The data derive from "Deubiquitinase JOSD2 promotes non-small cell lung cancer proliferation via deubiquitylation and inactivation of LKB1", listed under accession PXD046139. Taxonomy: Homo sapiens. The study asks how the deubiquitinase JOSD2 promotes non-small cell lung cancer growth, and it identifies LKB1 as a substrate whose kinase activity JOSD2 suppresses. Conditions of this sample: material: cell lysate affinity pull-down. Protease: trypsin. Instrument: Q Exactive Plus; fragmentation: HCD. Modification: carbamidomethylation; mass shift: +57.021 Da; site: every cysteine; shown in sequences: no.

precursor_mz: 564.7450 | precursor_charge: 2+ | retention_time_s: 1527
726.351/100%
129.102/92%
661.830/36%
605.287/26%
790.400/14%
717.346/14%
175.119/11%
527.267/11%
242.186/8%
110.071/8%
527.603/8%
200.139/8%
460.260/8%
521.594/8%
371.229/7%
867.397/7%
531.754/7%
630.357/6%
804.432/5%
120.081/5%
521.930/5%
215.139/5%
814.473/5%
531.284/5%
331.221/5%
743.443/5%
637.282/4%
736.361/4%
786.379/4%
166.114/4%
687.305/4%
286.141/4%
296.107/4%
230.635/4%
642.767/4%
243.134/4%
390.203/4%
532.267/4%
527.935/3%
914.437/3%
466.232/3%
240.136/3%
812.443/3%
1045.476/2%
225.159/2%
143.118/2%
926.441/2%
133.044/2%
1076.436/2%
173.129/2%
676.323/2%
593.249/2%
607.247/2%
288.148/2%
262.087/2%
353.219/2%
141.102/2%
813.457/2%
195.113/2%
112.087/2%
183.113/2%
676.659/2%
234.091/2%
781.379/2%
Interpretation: CTMVEAFDR
Confidence: 0.90
PTMs: only the fixed ones; Explained intensity: 8%; Cleavages seen: 4 of 8; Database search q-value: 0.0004; Protein: General transcription factor 3C polypeptide 1 (GTF3C1, Q12789); Protein's organism: Homo sapiens; Neutral mass: 1127.475 Da
Peak labels: R-NH3 immonium at 112.087, F immonium at 120.081, a1 at 133.044, y1 at 175.119, a2 at 234.091, b2 at 262.087, y5 at 637.282, y6 at 736.361, y7 at 867.397